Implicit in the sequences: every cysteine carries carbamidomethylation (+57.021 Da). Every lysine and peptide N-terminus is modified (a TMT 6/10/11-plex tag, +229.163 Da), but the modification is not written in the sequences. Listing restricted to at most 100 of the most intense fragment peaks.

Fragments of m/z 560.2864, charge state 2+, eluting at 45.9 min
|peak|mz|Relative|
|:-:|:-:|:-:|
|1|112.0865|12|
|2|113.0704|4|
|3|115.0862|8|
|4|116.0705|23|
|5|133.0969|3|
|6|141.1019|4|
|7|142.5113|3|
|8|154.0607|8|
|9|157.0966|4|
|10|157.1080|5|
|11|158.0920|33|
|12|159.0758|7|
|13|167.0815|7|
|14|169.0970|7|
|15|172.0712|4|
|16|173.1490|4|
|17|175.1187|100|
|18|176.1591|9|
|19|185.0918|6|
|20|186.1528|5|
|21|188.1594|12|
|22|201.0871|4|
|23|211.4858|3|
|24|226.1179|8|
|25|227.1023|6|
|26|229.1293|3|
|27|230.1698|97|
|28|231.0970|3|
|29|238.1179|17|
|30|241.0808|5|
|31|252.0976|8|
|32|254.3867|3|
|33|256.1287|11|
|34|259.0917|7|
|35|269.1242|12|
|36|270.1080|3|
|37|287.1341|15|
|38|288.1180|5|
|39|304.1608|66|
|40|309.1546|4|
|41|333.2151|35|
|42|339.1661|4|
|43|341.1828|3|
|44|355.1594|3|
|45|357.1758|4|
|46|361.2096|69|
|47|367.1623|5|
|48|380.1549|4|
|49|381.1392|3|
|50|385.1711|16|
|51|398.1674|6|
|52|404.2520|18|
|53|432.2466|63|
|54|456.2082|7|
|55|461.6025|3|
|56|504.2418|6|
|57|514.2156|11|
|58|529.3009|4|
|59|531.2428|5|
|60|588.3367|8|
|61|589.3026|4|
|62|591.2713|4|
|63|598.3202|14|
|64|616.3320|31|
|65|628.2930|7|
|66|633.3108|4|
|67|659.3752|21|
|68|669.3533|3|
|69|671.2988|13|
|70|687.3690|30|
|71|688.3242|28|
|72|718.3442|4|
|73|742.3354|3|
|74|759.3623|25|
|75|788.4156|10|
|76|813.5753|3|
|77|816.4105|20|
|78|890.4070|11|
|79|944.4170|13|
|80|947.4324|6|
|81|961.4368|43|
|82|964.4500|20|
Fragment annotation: 175.1187 (y1), 304.1608 (y2), 504.2418 (y4), 591.2713 (y5), 688.3242 (y6), 759.3623 (y7), 361.2096 (b1), 432.2466 (b2), 529.3009 (b3), 616.3320 (b4), 687.3690 (b5), 816.4105 (b6), 157.1080 (y1-H2O), 158.0920 (y1-NH3), 287.1341 (y2-NH3), 671.2988 (y6-NH3), 742.3354 (y7-NH3), 598.3202 (b4-H2O), 669.3533 (b5-H2O), 333.2151 (a1), 404.2520 (a2), 588.3367 (a4), 659.3752 (a5), 788.4156 (a6), 141.1019 (internal AP-CO), 157.0966 (internal PS-CO), 159.0758 (internal SA), 167.0815 (internal PS-H2O), 169.0970 (internal AP), 185.0918 (internal PS), 201.0871 (internal AE), 231.0970 (internal EE-CO), 238.1179 (internal APS-H2O), 241.0808 (internal EE-H2O), 256.1287 (internal APS), 259.0917 (internal EE), 270.1080 (internal SAE-H2O), 288.1180 (internal SAE), 385.1711 (internal PSAE), 514.2156 (internal PSAEE), 112.0865 (R-NH3 immonium), 230.1698 (whole tag)
Likeliest peptide: MAPSAEER
Probability: 0.99
Chemical formula: C43[13C]4H79N12[15N]O16S; Calculated mass: 1118.5593 Da; Error: -0.9 ppm; Intensity explained: 74%; Protein match: Acyl-coenzyme A thioesterase 9, mitochondrial (ACOT9, Q9Y305); Protein positions: 251-258; Taxon: Homo sapiens; Measured neutral mass: 1118.558 Da; Residues the ladder does not order: none

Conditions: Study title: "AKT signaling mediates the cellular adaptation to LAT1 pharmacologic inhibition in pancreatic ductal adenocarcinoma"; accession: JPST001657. Sample organism: Homo sapiens. Sample details: strain: MIA PaCa-2; material: cells. The proteins underwent trypsin digestion. Analysis was carried out on Q Exactive.